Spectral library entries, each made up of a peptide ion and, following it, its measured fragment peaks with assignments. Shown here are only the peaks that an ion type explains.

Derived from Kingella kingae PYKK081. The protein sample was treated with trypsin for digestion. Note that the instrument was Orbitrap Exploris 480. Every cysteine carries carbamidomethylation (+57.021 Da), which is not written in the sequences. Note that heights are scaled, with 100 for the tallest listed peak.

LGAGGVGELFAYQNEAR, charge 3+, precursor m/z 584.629
> MZ:120.081, I:100, label:immonium F
> MZ:136.076, I:73, label:immonium Y
> MZ:158.094, I:3, label:y1-NH3
> MZ:171.113, I:9, label:b2
> MZ:175.119, I:11, label:y1
> MZ:186.088, I:2, label:int GAG
> MZ:187.072, I:6, label:int GE
> MZ:191.118, I:6, label:int FA-CO
> MZ:207.113, I:9, label:int AY-CO
> MZ:219.113, I:3, label:int FA
> MZ:229.130, I:3, label:y2-NH3
> MZ:233.165, I:2, label:int LF-CO
> MZ:235.107, I:2, label:int AY
> MZ:243.109, I:4, label:int QN
> MZ:244.093, I:3, label:int NE
> MZ:246.156, I:20, label:y2
> MZ:261.162, I:3, label:int LF
> MZ:292.130, I:6, label:int YQ
> MZ:300.152, I:9, label:y5-H2O^2+
> MZ:309.156, I:3, label:y5^2+
> MZ:356.197, I:3, label:b5
> MZ:375.198, I:6, label:y3
> MZ:382.174, I:4, label:y6-NH3^2+
> MZ:427.266, I:6, label:a6
> MZ:455.263, I:6, label:b6
> MZ:472.219, I:4, label:y4-NH3
> MZ:489.241, I:40, label:y4
> MZ:510.236, I:2, label:int FAYQ
> MZ:599.290, I:4, label:y5-H2O
> MZ:600.276, I:23, label:y5-NH3
> MZ:613.332, I:9, label:a8
> MZ:617.300, I:51, label:y5
> MZ:623.316, I:15, label:b8-H2O
> MZ:641.324, I:25, label:b8
> MZ:726.417, I:4, label:a9
> MZ:736.396, I:13, label:b9-H2O
> MZ:754.410, I:22, label:b9
> MZ:763.337, I:5, label:y6-NH3
> MZ:780.363, I:89, label:y6
> MZ:834.378, I:6, label:y7-NH3
> MZ:851.402, I:65, label:y7
> MZ:883.468, I:2, label:b10-H2O
> MZ:901.481, I:4, label:b10
> MZ:972.520, I:3, label:b11
> MZ:981.445, I:2, label:y8-NH3
> MZ:998.475, I:37, label:y8
> MZ:1111.561, I:6, label:y9
> MZ:1297.629, I:5, label:y11
Conf.: almost certain

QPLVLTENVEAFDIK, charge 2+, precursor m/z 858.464
> MZ:120.081, I:30, label:immonium F
> MZ:129.103, I:41, label:y1-H2O
> MZ:130.086, I:28, label:y1-NH3
> MZ:147.114, I:88, label:y1
> MZ:208.109, I:39, label:b2-H2O
> MZ:260.197, I:47, label:y2
> MZ:339.208, I:20, label:b3
> MZ:375.226, I:22, label:y3
> MZ:421.246, I:68, label:b4-NH3
> MZ:593.327, I:29, label:y5
> MZ:722.382, I:23, label:y6
> MZ:849.462, I:100, label:prec-H2O^2+
> MZ:935.502, I:25, label:y8
> MZ:976.528, I:21, label:b9-H2O
> MZ:1064.526, I:34, label:y9
> MZ:1165.574, I:76, label:y10
> MZ:1278.669, I:94, label:y11
> MZ:1438.728, I:47, label:b13-H2O
> MZ:1439.689, I:23, label:b13-NH3
Conf.: almost certain

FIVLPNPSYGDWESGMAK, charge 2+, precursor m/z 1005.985
> MZ:120.081, I:11, label:immonium F
> MZ:129.103, I:6, label:y1-H2O
> MZ:136.077, I:7, label:immonium Y
> MZ:159.092, I:10, label:immonium W
> MZ:184.109, I:4, label:int PN-CO
> MZ:185.164, I:6, label:int IV-CO
> MZ:212.103, I:21, label:int PN
> MZ:213.160, I:8, label:int IV
> MZ:218.149, I:4, label:y2
> MZ:233.165, I:31, label:a2
> MZ:261.160, I:100, label:b2
> MZ:360.229, I:72, label:b3
> MZ:473.316, I:6, label:b4
> MZ:493.246, I:6, label:y5
> MZ:520.201, I:6, label:int PSYGD
> MZ:622.286, I:8, label:y6
> MZ:769.833, I:10, label:y14^2+
> MZ:808.364, I:12, label:y7
> MZ:980.417, I:17, label:y9
> MZ:1143.483, I:11, label:y10
> MZ:1230.509, I:12, label:y11
> MZ:1327.564, I:98, label:y12
> MZ:1520.661, I:5, label:y14-H2O
> MZ:1538.662, I:89, label:y14
> MZ:1651.747, I:9, label:y15
Conf.: almost certain

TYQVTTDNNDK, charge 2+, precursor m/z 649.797
> MZ:129.103, I:6, label:y1-H2O
> MZ:130.087, I:2, label:y1-NH3
> MZ:136.076, I:18, label:immonium Y
> MZ:147.113, I:7, label:y1
> MZ:185.091, I:2, label:int TT-H2O
> MZ:200.139, I:11, label:int QV-CO
> MZ:203.104, I:2, label:int TT
> MZ:228.135, I:5, label:int QV
> MZ:237.124, I:100, label:a2
> MZ:262.140, I:6, label:y2
> MZ:265.118, I:25, label:b2
> MZ:292.130, I:10, label:int YQ
> MZ:359.157, I:4, label:y3-NH3
> MZ:375.169, I:2, label:b3-H2O
> MZ:376.182, I:29, label:y3
> MZ:393.177, I:22, label:b3
> MZ:445.200, I:2, label:y8-NH3^2+
> MZ:459.147, I:3, label:int DNND
> MZ:473.197, I:3, label:y4-NH3
> MZ:587.246, I:2, label:y5-H2O
> MZ:588.226, I:6, label:y5-NH3
> MZ:605.251, I:21, label:y5
> MZ:688.293, I:2, label:y6-H2O
> MZ:706.301, I:25, label:y6
> MZ:789.341, I:4, label:y7-H2O
> MZ:790.329, I:4, label:y7-NH3
> MZ:807.349, I:59, label:y7
> MZ:888.398, I:4, label:y8-H2O
> MZ:906.417, I:39, label:y8
> MZ:1016.467, I:26, label:y9-H2O
> MZ:1017.449, I:26, label:y9-NH3
> MZ:1034.475, I:13, label:y9
Conf.: highly likely